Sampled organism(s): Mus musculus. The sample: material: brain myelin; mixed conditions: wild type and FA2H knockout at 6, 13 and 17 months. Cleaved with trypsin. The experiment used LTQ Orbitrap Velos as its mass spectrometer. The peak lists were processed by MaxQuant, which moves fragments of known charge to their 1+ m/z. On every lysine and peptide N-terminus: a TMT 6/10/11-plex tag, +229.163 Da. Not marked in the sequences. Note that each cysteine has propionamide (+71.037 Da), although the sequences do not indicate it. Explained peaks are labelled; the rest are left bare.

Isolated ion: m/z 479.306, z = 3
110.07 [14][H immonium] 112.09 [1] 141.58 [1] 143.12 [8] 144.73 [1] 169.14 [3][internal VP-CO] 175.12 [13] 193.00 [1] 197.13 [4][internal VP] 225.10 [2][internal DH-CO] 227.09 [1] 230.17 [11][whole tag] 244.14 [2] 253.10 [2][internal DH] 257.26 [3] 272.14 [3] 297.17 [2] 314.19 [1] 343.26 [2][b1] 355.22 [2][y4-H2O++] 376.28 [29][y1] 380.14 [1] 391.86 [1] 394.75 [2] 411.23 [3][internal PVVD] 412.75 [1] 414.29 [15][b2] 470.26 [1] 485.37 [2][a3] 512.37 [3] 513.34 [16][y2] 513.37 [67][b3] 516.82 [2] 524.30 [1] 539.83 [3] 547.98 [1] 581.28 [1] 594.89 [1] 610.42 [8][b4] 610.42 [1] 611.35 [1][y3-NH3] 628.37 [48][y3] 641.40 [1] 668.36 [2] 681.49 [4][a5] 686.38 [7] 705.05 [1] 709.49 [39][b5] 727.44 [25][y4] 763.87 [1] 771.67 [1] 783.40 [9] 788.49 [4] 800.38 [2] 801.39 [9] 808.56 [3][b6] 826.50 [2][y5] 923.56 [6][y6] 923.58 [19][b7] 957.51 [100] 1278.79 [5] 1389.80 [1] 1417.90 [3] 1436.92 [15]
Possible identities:
- LAVPVVDHK, probability 0.99
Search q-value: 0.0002; Precursor neutral mass: 1434.896 Da; Stretches of unproven order: none